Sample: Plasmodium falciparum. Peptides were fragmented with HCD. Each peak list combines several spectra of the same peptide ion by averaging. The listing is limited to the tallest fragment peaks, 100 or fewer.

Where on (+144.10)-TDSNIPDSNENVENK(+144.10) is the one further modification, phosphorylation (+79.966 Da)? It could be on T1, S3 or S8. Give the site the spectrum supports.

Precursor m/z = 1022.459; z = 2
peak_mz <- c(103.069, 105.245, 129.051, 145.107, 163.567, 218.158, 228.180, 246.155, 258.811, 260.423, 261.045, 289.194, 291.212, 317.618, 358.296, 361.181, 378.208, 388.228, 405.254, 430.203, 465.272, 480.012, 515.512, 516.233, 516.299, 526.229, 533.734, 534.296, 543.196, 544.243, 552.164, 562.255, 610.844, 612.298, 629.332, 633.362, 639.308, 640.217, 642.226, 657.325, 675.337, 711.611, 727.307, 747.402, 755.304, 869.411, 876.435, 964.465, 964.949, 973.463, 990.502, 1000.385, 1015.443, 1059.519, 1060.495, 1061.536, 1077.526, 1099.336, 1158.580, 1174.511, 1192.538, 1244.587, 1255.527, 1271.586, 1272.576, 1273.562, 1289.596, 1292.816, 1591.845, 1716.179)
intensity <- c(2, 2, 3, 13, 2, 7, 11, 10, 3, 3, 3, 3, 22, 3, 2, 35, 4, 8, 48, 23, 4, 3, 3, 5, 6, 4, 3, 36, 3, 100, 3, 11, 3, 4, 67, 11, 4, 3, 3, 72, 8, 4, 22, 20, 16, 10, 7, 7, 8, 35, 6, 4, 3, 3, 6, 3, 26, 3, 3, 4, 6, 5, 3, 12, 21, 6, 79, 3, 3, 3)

Result: site S3, (+144.10)-TDS(+79.97)NIPDSNENVENK(+144.10). Fits S3, not T1: b1 at 246.155 and b2 at 361.181. Evidence: b5 at 755.304, y8 at 1077.526 and y10 at 1289.596. Fits S3. Does not fit S8.

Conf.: very strong, 99%
Peak identities: 145.107: whole tag; 218.158: a1; 246.155: b1; 291.212: y1; 361.181: b2; 388.228: y2-NH3; 405.254: y2; 430.203: b3-H3PO4; 534.296: y3; 543.196: internal PDSNE; 544.243: b4-H3PO4; 633.362: y4; 642.226: b4; 657.325: b5-H3PO4; 727.307: a5; 747.402: y5; 755.304: b5; 869.411: b7-H3PO4; 876.435: y6; 973.463: precursor-H3PO4 2+; 990.502: y7; 1059.519: y8-H2O; 1060.495: y8-NH3; 1077.526: y8; 1192.538: y9; 1271.586: y10-H2O; 1272.576: y10-NH3; 1273.562: y10-NH3 isotope; 1289.596: y10